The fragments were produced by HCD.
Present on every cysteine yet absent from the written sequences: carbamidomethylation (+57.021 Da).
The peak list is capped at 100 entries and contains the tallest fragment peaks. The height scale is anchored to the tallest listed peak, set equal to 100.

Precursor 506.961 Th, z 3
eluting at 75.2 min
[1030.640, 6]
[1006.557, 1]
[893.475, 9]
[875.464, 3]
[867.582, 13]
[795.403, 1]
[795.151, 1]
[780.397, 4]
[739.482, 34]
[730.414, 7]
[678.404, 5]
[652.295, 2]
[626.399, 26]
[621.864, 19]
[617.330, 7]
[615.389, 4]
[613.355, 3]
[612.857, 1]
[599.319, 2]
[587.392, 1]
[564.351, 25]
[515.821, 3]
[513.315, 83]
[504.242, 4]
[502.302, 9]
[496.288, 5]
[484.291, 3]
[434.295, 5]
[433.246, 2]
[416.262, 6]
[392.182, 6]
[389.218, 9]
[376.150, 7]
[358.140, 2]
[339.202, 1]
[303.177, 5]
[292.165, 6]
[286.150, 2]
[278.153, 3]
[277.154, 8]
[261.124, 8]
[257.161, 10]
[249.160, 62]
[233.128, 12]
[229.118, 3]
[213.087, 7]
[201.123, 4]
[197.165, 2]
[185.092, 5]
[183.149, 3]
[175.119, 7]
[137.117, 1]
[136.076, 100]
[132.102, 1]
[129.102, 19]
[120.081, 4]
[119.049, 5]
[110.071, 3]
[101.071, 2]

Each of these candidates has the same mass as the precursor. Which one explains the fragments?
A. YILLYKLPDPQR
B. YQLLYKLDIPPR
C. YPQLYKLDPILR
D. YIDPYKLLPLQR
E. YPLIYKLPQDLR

D = YIDPYKLLPLQR. The matched b and y ions number 5 for A, 2 for B, 4 for C, 20 for D and 3 for E.

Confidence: 0.99
Marked peaks:
| m/z | ion |
|---|---|
| 101.071 | imm(Q) |
| 136.076 | imm(Y) |
| 175.119 | y1 |
| 185.092 | DP-CO internal |
| 201.123 | ID-CO internal |
| 213.087 | DP internal |
| 229.118 | ID internal |
| 233.128 | PY-CO internal |
| 249.160 | a2 |
| 257.161 | y4++ |
| 261.124 | PY internal |
| 277.154 | b2 |
| 286.150 | y2-NH3 |
| 292.165 | YK internal |
| 303.177 | y2 |
| 339.202 | PLQ internal |
| 376.150 | DPY internal |
| 389.218 | PYK internal |
| 392.182 | b3 |
| 416.262 | y3 |
| 434.295 | y7++ |
| 496.288 | y4-NH3 |
| 502.302 | PYKL internal |
| 504.242 | DPYK internal |
| 513.315 | y4 |
| 515.821 | y8++ |
| 564.351 | y9++ |
| 612.857 | y10-H2O++ |
| 613.355 | y10-NH3++ |
| 615.389 | PYKLL internal |
| 621.864 | y10++ |
| 626.399 | y5 |
| 652.295 | b5 |
| 678.404 | y11++ |
| 739.482 | y6 |
| 780.397 | b6 |
| 867.582 | y7 |
| 875.464 | b7-H2O |
| 893.475 | b7 |
| 1006.557 | b8 |
| 1030.640 | y8 |